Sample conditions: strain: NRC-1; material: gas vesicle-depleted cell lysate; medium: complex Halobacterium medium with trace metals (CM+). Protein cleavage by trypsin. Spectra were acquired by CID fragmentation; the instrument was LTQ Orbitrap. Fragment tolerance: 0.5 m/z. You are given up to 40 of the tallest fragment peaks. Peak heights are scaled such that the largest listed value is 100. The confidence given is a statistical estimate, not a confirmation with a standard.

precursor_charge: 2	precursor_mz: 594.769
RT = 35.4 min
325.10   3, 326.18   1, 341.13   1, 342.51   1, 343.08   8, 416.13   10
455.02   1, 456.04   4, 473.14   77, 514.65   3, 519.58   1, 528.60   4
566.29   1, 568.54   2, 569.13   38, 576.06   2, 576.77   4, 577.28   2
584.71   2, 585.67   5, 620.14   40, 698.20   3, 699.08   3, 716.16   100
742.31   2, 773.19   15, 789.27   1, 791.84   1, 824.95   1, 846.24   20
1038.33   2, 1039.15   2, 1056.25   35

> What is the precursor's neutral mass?
The calculation (m/z − 1.00728) × 2 returns 1187.523 Da.

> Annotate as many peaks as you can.
325.10 b(3)-H2O+ | 343.08 b(3)+ | 416.13 y(3)+ | 456.04 y(4)-NH3+ | 473.14 y(4)+ | 569.13 b(5)+ | 585.67 prec-H2O++ | 620.14 y(5)+ | 698.20 b(6)-H2O+ | 699.08 b(6)-NH3+ | 716.16 b(6)+ | 773.19 b(7)+ | 846.24 y(7)+ | 1038.33 b(9)-H2O+ | 1056.25 b(9)+

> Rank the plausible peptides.
QVDPEFGPWN
Chance of being right: 99%

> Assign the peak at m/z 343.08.
The peak at m/z 343.08 is assigned to b(3)+, which represents the first 3 residues (QVD), charge 1+.

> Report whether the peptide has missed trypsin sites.
It has none.

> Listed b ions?
b3, b5, b6, b7 and b9.

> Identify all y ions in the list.
y3, y4, y5 and y7.